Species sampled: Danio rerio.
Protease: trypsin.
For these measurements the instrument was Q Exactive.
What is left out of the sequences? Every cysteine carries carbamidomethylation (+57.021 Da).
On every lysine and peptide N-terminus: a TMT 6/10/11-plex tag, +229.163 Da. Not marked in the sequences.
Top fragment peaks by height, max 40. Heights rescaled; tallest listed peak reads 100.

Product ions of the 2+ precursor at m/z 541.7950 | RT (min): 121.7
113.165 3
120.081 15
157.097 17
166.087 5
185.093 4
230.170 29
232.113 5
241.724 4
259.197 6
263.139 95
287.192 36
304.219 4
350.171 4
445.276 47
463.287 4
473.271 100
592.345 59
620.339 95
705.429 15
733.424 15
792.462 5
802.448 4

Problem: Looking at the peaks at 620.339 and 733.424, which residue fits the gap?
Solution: Observed 113.085, residue mass 113.084, matched to leucine or isoleucine (L/I).

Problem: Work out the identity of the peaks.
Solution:
166.087  y1 +F
263.139  y2 +P
350.171  y3 +S
287.192  b1 +G
473.271  b2 +W
620.339  b3 +F
733.424  b4 +I
802.448  b5-H2O
259.197  a1
445.276  a2
592.345  a3
705.429  a4
157.097  internal-SP-CO
185.093  internal-SP
120.081  immonium F
230.170  whole tag

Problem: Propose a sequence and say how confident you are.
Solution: GWFISPF (very strong, 99%)

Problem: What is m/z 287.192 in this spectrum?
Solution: Ion b1 is the peak at m/z 287.192: the first residue (G), charge 1+.

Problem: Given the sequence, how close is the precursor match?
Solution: From the calculated m/z, 541.7973, an error of -4.2 ppm follows.

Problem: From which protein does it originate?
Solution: Anion exchange protein 3 (Slc4a3, A0A096X8J7), residues 907 to 913 (other genes whose proteins hold it: 1).

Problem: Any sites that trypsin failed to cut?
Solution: No, none.